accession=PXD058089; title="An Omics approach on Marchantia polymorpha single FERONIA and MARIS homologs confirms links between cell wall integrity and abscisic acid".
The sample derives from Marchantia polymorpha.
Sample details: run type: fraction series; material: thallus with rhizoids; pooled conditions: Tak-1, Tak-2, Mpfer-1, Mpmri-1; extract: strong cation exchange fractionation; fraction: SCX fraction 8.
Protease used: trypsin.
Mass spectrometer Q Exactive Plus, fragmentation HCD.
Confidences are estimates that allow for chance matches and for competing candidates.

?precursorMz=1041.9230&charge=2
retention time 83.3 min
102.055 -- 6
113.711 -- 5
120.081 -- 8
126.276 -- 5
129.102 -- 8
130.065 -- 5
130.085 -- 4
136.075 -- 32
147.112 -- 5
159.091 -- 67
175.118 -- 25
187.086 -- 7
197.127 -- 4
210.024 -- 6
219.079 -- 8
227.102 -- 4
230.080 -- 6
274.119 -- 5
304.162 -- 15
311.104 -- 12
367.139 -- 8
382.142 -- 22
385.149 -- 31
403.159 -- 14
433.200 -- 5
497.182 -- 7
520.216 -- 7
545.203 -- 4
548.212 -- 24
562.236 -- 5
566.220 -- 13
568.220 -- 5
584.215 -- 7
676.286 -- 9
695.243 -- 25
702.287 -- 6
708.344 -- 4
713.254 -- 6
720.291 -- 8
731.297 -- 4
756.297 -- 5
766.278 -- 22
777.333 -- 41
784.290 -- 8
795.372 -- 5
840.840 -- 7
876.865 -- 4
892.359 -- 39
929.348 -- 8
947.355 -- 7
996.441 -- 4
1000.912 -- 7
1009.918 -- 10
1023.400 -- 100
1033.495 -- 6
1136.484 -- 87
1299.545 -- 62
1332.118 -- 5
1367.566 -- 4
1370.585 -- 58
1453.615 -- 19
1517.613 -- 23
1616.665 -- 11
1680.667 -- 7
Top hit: ESWYM[Oxidation]AYIMDTNEEER
Estimated confidence: 99%
Mods: oxidation on M5; Mass error: -1.5 ppm; Bond coverage: 13 of 15; Stretches of unproven order: E1-W3
Matched peaks: a1 = 102.055, Y immonium = 136.075, W immonium = 159.091, y1 = 175.118, int. M[Oxidation]A = 219.079, int. SW = 274.119, y2 = 304.162, int. YM[Oxidation] = 311.104, int. YM[Oxidation]A = 382.142, b3-H2O = 385.149, b3 = 403.159, y3 = 433.200, int. WYM[Oxidation] = 497.182, int. YM[Oxidation]AY = 545.203, b4-H2O = 548.212, y4 = 562.236, b4 = 566.220, int. WYM[Oxidation]A = 568.220, int. SWYM[Oxidation] = 584.215, y5 = 676.286, b5-H2O = 695.243, b5 = 713.254, b6-CH4SO = 720.291, a6 = 756.297, b6-H2O = 766.278, y6 = 777.333, b6 = 784.290, y13 2+ = 840.840, y7 = 892.359, b7-H2O = 929.348, b7 = 947.355, b8-CH4SO = 996.441, parent-CH4SO 2+ = 1009.918, y8 = 1023.400, y9 = 1136.484, y10 = 1299.545, y11 = 1370.585, y12-CH4SO = 1453.615, y12 = 1517.613, y13 = 1680.667